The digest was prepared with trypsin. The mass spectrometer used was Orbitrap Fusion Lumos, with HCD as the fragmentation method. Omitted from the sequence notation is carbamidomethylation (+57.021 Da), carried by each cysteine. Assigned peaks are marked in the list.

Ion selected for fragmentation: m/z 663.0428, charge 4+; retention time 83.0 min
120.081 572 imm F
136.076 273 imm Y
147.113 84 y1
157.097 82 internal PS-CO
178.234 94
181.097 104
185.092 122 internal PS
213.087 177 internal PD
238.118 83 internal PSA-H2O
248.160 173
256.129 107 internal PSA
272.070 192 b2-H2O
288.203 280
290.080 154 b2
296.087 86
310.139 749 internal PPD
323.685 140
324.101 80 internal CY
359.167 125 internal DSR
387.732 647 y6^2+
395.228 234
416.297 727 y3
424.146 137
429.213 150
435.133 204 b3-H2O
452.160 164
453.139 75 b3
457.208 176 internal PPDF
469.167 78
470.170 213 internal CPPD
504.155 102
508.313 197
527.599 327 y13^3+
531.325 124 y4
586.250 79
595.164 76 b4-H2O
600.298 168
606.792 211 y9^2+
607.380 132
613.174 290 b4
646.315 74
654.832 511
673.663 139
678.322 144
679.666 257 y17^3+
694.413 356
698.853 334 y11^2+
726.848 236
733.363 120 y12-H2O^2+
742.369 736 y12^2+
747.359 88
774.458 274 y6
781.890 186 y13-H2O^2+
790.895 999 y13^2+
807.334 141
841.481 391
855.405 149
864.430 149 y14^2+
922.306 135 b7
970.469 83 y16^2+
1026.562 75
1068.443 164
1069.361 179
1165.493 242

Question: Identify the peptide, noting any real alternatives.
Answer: ECYCPPDFPSALYCDSRN[+0.9840]LRK - 99%

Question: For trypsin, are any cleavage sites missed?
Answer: 2 altogether: after R17 and R20.